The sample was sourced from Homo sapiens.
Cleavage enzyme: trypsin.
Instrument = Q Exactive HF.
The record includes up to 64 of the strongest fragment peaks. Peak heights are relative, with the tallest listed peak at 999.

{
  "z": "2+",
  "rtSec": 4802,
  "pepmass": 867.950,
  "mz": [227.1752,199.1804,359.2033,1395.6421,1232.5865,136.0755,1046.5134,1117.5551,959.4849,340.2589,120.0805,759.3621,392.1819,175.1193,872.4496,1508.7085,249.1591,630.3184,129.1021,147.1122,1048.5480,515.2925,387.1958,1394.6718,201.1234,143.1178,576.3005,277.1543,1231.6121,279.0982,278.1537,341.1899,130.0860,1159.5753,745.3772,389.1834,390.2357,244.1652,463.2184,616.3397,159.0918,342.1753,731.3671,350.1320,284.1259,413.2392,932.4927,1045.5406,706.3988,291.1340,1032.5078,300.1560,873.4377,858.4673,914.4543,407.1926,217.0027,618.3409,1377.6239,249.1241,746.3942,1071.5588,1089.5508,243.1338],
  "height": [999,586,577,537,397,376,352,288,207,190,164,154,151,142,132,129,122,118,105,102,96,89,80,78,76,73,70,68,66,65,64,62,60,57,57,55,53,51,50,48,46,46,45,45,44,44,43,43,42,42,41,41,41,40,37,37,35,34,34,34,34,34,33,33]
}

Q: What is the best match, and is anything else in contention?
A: LLIYDASSLES[+27.9949]GVPSR (prob. 90%)

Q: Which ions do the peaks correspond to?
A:
imm. Y	136.08
y1	175.12
a2	199.18
int. SL	201.12
b2	227.18
int. LE	243.13
int. IY-CO	249.16
int. IY	277.15
int. YD	279.10
b3	340.26
y3-H2O	341.19
y3-NH3	342.18
int. YDA	350.13
y3	359.20
int. LIY	390.24
int. IYD	392.18
int. IYDA	463.22
y5	515.29
b5	618.34
y6	630.32
y7	759.36
y8	872.45
y9	959.48
y10	1046.51
y11	1117.56
y12	1232.59
y13-H2O	1377.62
y13	1395.64
y14	1508.71

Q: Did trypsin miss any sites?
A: No site was missed.

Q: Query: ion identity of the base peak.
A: Peak at m/z 227.1752, assigned b2: the first 2 residues (LL), charge 1+.